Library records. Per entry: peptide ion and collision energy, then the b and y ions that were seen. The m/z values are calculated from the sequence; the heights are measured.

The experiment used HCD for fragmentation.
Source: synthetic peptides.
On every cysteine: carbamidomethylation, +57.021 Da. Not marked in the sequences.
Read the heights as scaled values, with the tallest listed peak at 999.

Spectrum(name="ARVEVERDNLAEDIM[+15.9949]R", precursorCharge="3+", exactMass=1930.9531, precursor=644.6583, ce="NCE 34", ms2=[(175.119, 213, "y1"), (228.146, 51, "b2"), (322.154, 7, "y2"), (327.214, 9, "b3"), (420.738, 38, "b7 2+"), (435.238, 132, "y3"), (456.257, 62, "b4"), (478.251, 156, "b8 2+"), (535.273, 44, "b9 2+"), (550.265, 28, "y4"), (555.325, 39, "b5"), (591.815, 35, "b10 2+"), (624.804, 18, "y10 2+"), (627.333, 45, "b11 2+"), (679.308, 43, "y5"), (684.367, 78, "b6"), (689.325, 17, "y11 2+"), (691.855, 103, "b12 2+"), (738.859, 34, "y12 2+"), (749.368, 999, "b13 2+"), (803.380, 42, "y13 2+"), (805.910, 118, "b14 2+"), (852.915, 69, "y14 2+"), (863.429, 20, "y7"), (879.428, 41, "b15 2+"), (955.496, 10, "b8"), (977.472, 16, "y8"), (1092.499, 13, "y9")])

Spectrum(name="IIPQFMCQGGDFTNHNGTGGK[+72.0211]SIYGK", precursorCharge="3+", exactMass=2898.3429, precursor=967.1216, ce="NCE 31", ms2=[(147.113, 441, "y1"), (204.134, 626, "y2"), (227.175, 388, "b2"), (367.198, 999, "y3"), (452.287, 23, "b4"), (480.282, 182, "y4"), (491.764, 37, "y9 2+"), (567.314, 362, "y5"), (599.355, 39, "b5"), (645.826, 124, "y12 2+"), (702.847, 41, "y13 2+"), (730.396, 9, "b6"), (753.371, 63, "y14 2+"), (767.430, 50, "y6"), (824.451, 165, "y7"), (826.905, 70, "y15 2+"), (873.890, 12, "b15 2+"), (881.473, 244, "y8"), (884.418, 42, "y16 2+"), (912.929, 114, "y17 2+"), (930.911, 47, "b16 2+"), (941.440, 191, "y18 2+"), (982.520, 120, "y9"), (1005.469, 81, "y19 2+"), (1018.485, 5, "b8"), (1039.542, 217, "y10"), (1066.968, 34, "b20 2+"), (1151.005, 17, "y21 2+"), (1153.585, 303, "y11"), (1267.084, 5, "b23 2+"), (1290.644, 124, "y12"), (1348.615, 72, "b24 2+"), (1394.623, 248, "b12"), (1404.687, 80, "y13"), (1505.734, 33, "y14"), (1652.803, 34, "y15"), (1767.830, 108, "y16"), (1824.851, 13, "y17"), (1881.873, 86, "y18")])

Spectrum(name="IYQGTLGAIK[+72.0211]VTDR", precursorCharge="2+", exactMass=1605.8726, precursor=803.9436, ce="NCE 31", ms2=[(175.119, 191, "y1"), (277.155, 96, "b2"), (290.146, 41, "y2"), (391.194, 93, "y3"), (405.213, 52, "b3"), (462.235, 15, "b4"), (466.264, 23, "y8 2+"), (490.262, 80, "y4"), (559.316, 6, "b10 2+"), (563.282, 25, "b5"), (573.330, 7, "y10 2+"), (676.366, 14, "b6"), (690.378, 172, "y5"), (747.402, 7, "y13 2+"), (803.462, 999, "y6"), (804.425, 817, "b8"), (874.499, 113, "y7"), (917.509, 4, "b9"), (931.521, 396, "y8"), (1044.605, 126, "y9"), (1117.625, 9, "b10"), (1145.652, 62, "y10"), (1202.674, 225, "y11"), (1216.694, 3, "b11"), (1330.733, 85, "y12"), (1493.796, 16, "y13")])

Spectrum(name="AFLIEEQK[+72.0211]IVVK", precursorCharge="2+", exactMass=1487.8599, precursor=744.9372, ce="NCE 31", ms2=[(147.113, 283, "y1"), (219.113, 999, "b2"), (246.181, 171, "y2"), (332.197, 609, "b3"), (345.250, 234, "y3"), (393.758, 3, "y6 2+"), (445.281, 45, "b4"), (458.334, 100, "y4"), (516.274, 5, "b8 2+"), (579.342, 7, "y9 2+"), (658.450, 104, "y5"), (703.366, 8, "b6"), (786.508, 118, "y6"), (831.425, 20, "b7"), (915.551, 244, "y7"), (1031.541, 21, "b8"), (1044.594, 479, "y8"), (1144.625, 3, "b9"), (1157.678, 254, "y9"), (1270.762, 67, "y10"), (1342.762, 8, "b11")])

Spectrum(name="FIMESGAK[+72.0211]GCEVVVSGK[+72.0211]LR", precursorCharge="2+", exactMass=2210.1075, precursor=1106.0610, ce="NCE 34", ms2=[(175.119, 497, "y1"), (261.160, 696, "b2"), (288.203, 162, "y2"), (392.200, 127, "b3"), (488.319, 77, "y3"), (545.341, 261, "y4"), (632.373, 999, "y5"), (731.441, 727, "y6"), (830.509, 636, "y7"), (929.578, 360, "y8"), (1058.620, 331, "y9"), (1275.673, 412, "y11"), (1603.847, 294, "y14")])

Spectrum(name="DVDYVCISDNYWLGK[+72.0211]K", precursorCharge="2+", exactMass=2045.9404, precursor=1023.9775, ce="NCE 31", ms2=[(147.113, 86, "y1"), (215.103, 277, "b2"), (330.130, 999, "b3"), (347.229, 119, "y2"), (404.250, 377, "y3"), (493.193, 204, "b4"), (517.334, 135, "y4"), (592.261, 72, "b5"), (703.414, 113, "y5"), (916.930, 21, "y14 2+"), (980.520, 141, "y7"), (1095.547, 94, "y8"), (1182.579, 602, "y9"), (1295.663, 169, "y10")])

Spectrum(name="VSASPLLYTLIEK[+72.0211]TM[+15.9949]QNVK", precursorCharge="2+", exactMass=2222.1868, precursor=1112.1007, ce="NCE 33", ms2=[(147.113, 287, "y1"), (258.145, 483, "b3"), (345.177, 487, "b4"), (360.224, 690, "y3"), (635.318, 378, "y5"), (736.366, 376, "y6"), (1065.525, 805, "y8"), (1178.609, 776, "y9"), (1291.693, 419, "y10"), (1392.740, 690, "y11"), (1555.804, 999, "y12")])

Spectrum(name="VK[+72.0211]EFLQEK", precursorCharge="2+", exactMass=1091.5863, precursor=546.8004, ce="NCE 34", ms2=[(147.113, 41, "y1"), (259.153, 3, "y4 2+"), (276.155, 15, "y2"), (288.655, 2, "b4 2+"), (300.192, 30, "b2"), (397.208, 13, "y6 2+"), (404.214, 15, "y3"), (409.226, 7, "b6 2+"), (429.234, 14, "b3"), (497.266, 11, "y7 2+"), (517.298, 21, "y4"), (576.303, 77, "b4"), (664.366, 30, "y5"), (793.409, 69, "y6"), (817.445, 999, "b6"), (993.525, 35, "y7")])

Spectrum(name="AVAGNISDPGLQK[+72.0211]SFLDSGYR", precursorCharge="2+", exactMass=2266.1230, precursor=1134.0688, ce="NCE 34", ms2=[(171.113, 156, "b2"), (175.119, 126, "y1"), (242.150, 55, "b3"), (299.171, 49, "b4"), (338.182, 24, "y2"), (395.204, 64, "y3"), (413.214, 117, "b5"), (482.236, 545, "y4"), (526.298, 93, "b6"), (597.263, 131, "y5"), (613.330, 16, "b7"), (710.347, 95, "y6"), (728.357, 30, "b8"), (770.394, 88, "y13 2+"), (857.415, 89, "y7"), (944.447, 262, "y8"), (1144.563, 183, "y9"), (1272.622, 153, "y10"), (1385.706, 44, "y11"), (1442.727, 78, "y12"), (1539.780, 999, "y13"), (1654.807, 63, "y14"), (1741.839, 159, "y15"), (1854.923, 26, "y16")])

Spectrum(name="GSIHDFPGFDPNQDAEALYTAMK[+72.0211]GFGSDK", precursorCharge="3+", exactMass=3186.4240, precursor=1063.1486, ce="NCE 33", ms2=[(145.061, 6, "b2"), (147.113, 100, "y1"), (175.090, 6, "y3 2+"), (258.145, 30, "b3"), (262.140, 118, "y2"), (349.172, 155, "y3"), (395.204, 121, "b4"), (405.703, 6, "y7 2+"), (406.190, 405, "b8 2+"), (406.193, 405, "y4"), (471.223, 11, "y8 2+"), (510.231, 369, "b5"), (537.238, 23, "b10 2+"), (553.262, 269, "y5"), (585.764, 12, "b11 2+"), (610.283, 999, "y6"), (642.786, 7, "b12 2+"), (657.299, 564, "b6"), (706.815, 43, "b13 2+"), (754.352, 44, "b7"), (764.329, 39, "b14 2+"), (799.847, 67, "b15 2+"), (810.399, 525, "y7"), (864.368, 51, "b16 2+"), (899.887, 79, "b17 2+"), (941.440, 477, "y8"), (952.441, 8, "y17 2+"), (956.429, 42, "b18 2+"), (958.442, 206, "b9"), (1012.477, 471, "y9"), (1037.961, 10, "b19 2+"), (1057.989, 9, "y19 2+"), (1073.469, 599, "b10"), (1113.525, 639, "y10"), (1170.521, 19, "b11"), (1276.588, 647, "y11"), (1284.564, 79, "b12"), (1389.672, 217, "y12"), (1412.623, 30, "b13"), (1460.709, 155, "y13"), (1527.650, 40, "b14"), (1589.752, 59, "y14"), (1598.687, 23, "b15"), (1660.789, 47, "y15"), (1727.730, 18, "b16"), (1775.816, 22, "y16"), (1798.767, 26, "b17"), (1911.851, 11, "b18")])

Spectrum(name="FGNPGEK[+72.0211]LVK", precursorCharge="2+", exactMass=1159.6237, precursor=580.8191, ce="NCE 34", ms2=[(147.113, 313, "y1"), (205.097, 338, "b2"), (246.181, 72, "y2"), (319.140, 198, "b3"), (359.265, 58, "y3"), (421.753, 583, "y7 2+"), (478.774, 12, "y8 2+"), (559.381, 110, "y4"), (602.257, 11, "b6"), (688.424, 68, "y5"), (745.445, 223, "y6"), (802.373, 9, "b7"), (842.498, 999, "y7"), (915.457, 10, "b8"), (956.541, 70, "y8"), (1013.563, 148, "y9")])

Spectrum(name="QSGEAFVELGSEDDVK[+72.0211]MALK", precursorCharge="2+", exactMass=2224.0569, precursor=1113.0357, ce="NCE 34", ms2=[(147.113, 585, "y1"), (216.098, 217, "b2"), (331.234, 326, "y3"), (402.162, 340, "b4"), (462.274, 343, "y4"), (662.391, 497, "y5"), (761.459, 386, "y6"), (1207.588, 217, "y10"), (1264.609, 999, "y11"), (1377.693, 218, "y12"), (1506.736, 401, "y13"), (1605.804, 318, "y14"), (1752.872, 189, "y15")])